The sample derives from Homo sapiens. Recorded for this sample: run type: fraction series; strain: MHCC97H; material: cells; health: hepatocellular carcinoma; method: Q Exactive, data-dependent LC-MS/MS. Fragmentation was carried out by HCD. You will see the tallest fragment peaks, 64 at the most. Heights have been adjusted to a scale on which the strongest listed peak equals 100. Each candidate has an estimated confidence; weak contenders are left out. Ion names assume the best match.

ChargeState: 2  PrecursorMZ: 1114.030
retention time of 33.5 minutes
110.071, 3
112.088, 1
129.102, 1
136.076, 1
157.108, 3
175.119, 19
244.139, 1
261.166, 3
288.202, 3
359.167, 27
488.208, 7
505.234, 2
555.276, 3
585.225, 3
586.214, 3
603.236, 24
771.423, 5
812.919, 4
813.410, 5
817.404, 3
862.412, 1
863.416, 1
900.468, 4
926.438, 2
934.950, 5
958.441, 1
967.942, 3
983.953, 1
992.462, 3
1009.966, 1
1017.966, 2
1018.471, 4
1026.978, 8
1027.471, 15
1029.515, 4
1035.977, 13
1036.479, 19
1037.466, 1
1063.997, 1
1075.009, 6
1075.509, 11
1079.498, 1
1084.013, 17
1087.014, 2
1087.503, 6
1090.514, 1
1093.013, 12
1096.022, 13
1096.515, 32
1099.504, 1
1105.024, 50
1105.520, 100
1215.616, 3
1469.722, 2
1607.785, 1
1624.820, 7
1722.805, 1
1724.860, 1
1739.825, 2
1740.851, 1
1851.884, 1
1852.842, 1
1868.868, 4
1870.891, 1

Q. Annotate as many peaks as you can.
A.
110.071  imm(H)
112.088  imm(R-17)
136.076  imm(Y)
157.108  y(1)-18
175.119  y(1)
244.139  b(2)
359.167  b(3)
488.208  b(4)
585.225  b(5)-18
586.214  b(5)-17
603.236  b(5)
771.423  y(6)
812.919  y(12)(2+)
900.468  y(7)
926.438  y(14)-17(2+)
934.950  y(14)(2+)
958.441  b(15)(2+)
983.953  y(15)-17(2+)
992.462  y(15)(2+)
1017.966  b(16)-18(2+)
1018.471  b(16)-17(2+)
1026.978  b(16)(2+)
1027.471  y(16)-17(2+)
1029.515  y(8)
1035.977  y(16)(2+)
1036.479  y(16)(2+) iso1
1105.024  prec-18(2+)
1105.520  prec-17(2+)
1607.785  y(12)-17
1624.820  y(12)
1722.805  y(13)-17
1851.884  y(14)-17

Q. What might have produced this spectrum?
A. RSDEDYLYREELAQFHR
Confidence: 99%
Other contenders: -

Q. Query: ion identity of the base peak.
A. At m/z 1105.520: prec-17(2+), corresponding to the whole peptide after loss of ammonia.

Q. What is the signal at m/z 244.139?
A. m/z 244.139 = b(2); the first 2 residues (RS), charge 1+.

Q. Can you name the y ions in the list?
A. y1, y6, y7, y8, y12, y14, y15 and y16.

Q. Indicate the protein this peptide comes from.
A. NADPH--cytochrome P450 reductase (POR, P16435), residues 568 to 584.